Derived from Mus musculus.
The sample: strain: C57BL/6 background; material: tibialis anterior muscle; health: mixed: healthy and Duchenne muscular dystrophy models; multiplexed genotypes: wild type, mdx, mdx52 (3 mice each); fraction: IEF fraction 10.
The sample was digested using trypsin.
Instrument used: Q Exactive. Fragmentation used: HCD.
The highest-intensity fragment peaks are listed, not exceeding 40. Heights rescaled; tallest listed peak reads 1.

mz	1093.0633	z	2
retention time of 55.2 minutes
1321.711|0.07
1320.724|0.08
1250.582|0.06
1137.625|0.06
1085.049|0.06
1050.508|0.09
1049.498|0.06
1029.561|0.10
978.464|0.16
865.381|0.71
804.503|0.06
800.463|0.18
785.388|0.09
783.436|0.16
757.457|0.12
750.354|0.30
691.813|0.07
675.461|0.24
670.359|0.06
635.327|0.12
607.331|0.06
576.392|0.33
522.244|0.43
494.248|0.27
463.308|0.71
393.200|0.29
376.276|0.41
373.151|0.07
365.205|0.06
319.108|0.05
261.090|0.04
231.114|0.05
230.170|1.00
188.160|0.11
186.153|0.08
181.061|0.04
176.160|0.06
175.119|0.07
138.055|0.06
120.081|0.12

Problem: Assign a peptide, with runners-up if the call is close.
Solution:
* [TMT6plex]-M[Dioxidation]EIDDLASNMEVISK[TMT6plex]	90%

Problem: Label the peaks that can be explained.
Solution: 230.170: cleaved tag; 261.090: int ME; 365.205: a1; 376.276: y1; 393.200: b1; 463.308: y2; 494.248: a2; 522.244: b2; 576.392: y3; 607.331: a3; 635.327: b3; 675.461: y4; 750.354: b4; 804.503: y5; 865.381: b5; 978.464: b6; 1049.498: b7; 1250.582: b9